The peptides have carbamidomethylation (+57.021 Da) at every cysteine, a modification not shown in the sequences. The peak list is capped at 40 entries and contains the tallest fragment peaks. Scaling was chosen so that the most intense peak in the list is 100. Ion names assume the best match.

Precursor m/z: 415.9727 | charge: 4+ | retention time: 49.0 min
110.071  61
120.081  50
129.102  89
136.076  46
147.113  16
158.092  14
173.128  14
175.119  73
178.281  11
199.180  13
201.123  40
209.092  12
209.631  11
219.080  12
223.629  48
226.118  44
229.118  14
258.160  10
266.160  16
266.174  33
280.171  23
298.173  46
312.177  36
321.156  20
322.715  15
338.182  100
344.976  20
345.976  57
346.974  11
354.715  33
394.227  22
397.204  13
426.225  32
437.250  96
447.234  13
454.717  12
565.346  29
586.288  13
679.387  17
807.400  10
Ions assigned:
175.119	y1
338.182	y2
437.250	y3
565.346	y4
679.387	y5
266.160	b2
426.225	b7++
158.092	y1-NH3
321.156	y2-NH3
397.204	y6-NH3++
454.717	y7-NH3++
201.123	internal ID-CO
229.118	internal ID
586.288	internal PM[+15.9949]LID
110.071	immonium H
136.076	immonium Y
Call: HKPM[+15.9949]LIDMNKVYR, probability 90%; alternatively HKPMLIDM[+15.9949]NKVYR, probability 5%
Elemental formula: C73H121N21O19S2 | Calculated mass: 1659.8589 Da | Precursor mass error: +1.7 ppm | Intensity explained: 48% | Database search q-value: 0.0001 | Source protein: Plectin (Plec, Q9QXS1) | Protein positions: 348-360 | Species: Mus musculus | Measured neutral mass: 1659.862 Da | Order not shown by the fragments: H1-K2, P3-D7

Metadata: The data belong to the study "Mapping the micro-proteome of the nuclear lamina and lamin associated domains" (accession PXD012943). This one is from Mus musculus. The enzyme used for digestion was trypsin. Instrument: LTQ Orbitrap, HCD.